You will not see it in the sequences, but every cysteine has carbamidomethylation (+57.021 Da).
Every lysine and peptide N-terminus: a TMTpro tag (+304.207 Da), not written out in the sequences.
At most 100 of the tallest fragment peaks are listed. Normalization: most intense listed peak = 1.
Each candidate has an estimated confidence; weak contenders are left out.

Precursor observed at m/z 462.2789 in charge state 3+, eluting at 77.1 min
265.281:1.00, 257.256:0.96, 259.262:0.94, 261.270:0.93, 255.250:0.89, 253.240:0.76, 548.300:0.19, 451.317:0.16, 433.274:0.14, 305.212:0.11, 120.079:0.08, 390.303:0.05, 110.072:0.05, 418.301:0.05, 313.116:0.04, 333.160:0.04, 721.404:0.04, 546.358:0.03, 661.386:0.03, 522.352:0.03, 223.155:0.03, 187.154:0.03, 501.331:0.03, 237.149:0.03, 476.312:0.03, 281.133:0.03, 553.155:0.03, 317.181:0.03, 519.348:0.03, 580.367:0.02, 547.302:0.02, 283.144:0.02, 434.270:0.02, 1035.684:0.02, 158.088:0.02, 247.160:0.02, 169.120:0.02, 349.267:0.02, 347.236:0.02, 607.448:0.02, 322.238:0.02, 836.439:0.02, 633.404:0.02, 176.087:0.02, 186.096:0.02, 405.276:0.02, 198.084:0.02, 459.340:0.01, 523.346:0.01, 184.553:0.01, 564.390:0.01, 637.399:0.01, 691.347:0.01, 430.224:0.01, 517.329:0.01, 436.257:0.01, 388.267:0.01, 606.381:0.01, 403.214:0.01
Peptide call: QDIAMAK
Chance of being right: 70%
Precursor neutral mass: 1383.815 Da
Marked peaks: 305.212 (whole tag), 405.276 (a1), 433.274 (b1), 451.317 (y1), 522.352 (y2), 548.300 (b2), 661.386 (b3)

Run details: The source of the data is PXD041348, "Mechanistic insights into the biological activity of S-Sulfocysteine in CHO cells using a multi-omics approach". The sample was sourced from Cricetulus griseus. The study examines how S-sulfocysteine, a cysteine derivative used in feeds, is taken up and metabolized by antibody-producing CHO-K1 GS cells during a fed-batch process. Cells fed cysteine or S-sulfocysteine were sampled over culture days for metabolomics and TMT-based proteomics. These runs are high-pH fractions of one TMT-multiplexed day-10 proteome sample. Conditions of this sample: run type: fraction series; strain: CHO-K1 GS; material: cells; extract: tryptic peptides, high pH reversed-phase fraction; fraction: fraction 2. Digestion was done with trypsin. Data were collected on timsTOF Pro.